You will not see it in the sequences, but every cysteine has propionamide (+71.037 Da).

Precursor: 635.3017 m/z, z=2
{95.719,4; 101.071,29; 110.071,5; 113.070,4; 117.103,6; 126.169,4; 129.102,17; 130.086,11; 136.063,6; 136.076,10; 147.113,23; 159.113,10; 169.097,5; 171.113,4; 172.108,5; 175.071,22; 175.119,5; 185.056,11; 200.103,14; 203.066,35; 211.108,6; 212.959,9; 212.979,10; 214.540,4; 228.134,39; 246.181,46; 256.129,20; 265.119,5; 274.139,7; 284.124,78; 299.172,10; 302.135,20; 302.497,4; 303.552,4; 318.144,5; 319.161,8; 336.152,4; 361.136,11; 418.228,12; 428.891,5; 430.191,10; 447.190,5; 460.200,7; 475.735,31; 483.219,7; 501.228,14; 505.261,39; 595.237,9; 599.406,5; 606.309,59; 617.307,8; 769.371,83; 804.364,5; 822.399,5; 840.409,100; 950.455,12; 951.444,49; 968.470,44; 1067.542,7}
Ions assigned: 147.113: y1 +K, 246.181: y2 +V, 418.228: y4 +GD, 505.261: y5 +S, 606.309: y6 +T, 769.371: y7 +Y, 840.409: y8 +A, 968.470: y9 +Q, 1067.542: y10 +V, 203.066: b2 +DS, 302.135: b3 +V, 430.191: b4 +Q, 501.228: b5 +A, 129.102: y1-H2O, 130.086: y1-NH3, 822.399: y8-H2O, 950.455: y9-H2O, 951.444: y9-NH3, 475.735: y9-H2O²⁺, 185.056: b2-H2O, 284.124: b3-H2O, 483.219: b5-H2O, 175.071: a2, 274.139: a3, 172.108: internal-QA-CO, 200.103: internal-QA, 228.134: internal-VQ, 265.119: internal-YT, 299.172: internal-VQA, 361.136: internal-TSGD, 101.071: imm Q, 136.076: imm Y
Candidate peptides:
1. DSVQAYTSGDVK, 99%
Formula: C53H84N14O22
Calculated monoisotopic mass: 1268.5885 Da
Precursor error: +0.3 ppm
Protein match: Xaa-Pro aminopeptidase 2 (XPNPEP2, E1B735)
Protein's organism: Bos taurus
Precursor neutral mass: 1268.589 Da
Residues whose order the peaks leave open: D1-S2, G9-D10

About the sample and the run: The sample was taken from Bos taurus. The sample: strain: German Holstein; material: kidney cortex and medulla; medium: total mixed ration, 15% crude protein. Protease for the digest: trypsin. Recorded on Q Exactive HF.